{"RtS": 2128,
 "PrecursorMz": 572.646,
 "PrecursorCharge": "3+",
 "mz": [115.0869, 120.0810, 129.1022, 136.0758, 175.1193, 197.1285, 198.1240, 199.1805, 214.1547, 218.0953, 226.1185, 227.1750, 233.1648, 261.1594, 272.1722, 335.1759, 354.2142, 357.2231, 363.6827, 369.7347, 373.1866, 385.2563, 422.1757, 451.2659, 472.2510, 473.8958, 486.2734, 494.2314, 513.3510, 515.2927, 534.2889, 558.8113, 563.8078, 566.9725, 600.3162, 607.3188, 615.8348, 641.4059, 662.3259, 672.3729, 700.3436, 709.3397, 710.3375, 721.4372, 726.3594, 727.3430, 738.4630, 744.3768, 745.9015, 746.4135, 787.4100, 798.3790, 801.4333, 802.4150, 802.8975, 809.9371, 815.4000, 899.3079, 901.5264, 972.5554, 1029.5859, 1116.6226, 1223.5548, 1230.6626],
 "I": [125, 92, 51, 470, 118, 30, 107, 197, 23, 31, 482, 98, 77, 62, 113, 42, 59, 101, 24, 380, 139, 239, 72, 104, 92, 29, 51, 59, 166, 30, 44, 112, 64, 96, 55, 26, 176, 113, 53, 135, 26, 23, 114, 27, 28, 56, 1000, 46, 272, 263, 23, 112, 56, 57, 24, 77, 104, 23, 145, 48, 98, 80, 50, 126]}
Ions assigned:
mz,ion
120.0810,immonium F
136.0758,immonium Y
175.1193,y1
198.1240,a2
226.1185,b2
233.1648,FL-CO internal
261.1594,FL internal
354.2142,PQK internal
369.7347,y6++
373.1866,b3
385.2563,y3
451.2659,y7++
486.2734,b4
513.3510,y4
515.2927,y9++
558.8113,y10++
566.9725,precursor-NH3+++
600.3162,b5
607.3188,y11-NH3++
615.8348,y11++
641.4059,y5
672.3729,y12++
721.4372,y6-NH3
726.3594,b7-H2O
727.3430,b7-NH3
738.4630,y6
744.3768,b7
745.9015,y13++
787.4100,a8
798.3790,b8-NH3
801.4333,y14-NH3++
809.9371,y14++
815.4000,b8
901.5264,y7
972.5554,y8
1029.5859,y9
1116.6226,y10
1230.6626,y11
Possible identities:
  PQFLNSGAYPQKPLR	0.99
Calculated monoisotopic mass: 1714.9155 Da
Intensity explained: 75%
Backbone bonds with an ion: 13 of 14
Source protein: SH2 domain-containing protein 4A (SH2D4A, Q9H788)
Residues: 292-306
Residues whose order the peaks leave open: P13-L14

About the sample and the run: Species sampled: Homo sapiens. Proteolysis: trypsin. Fragmentation | HCD.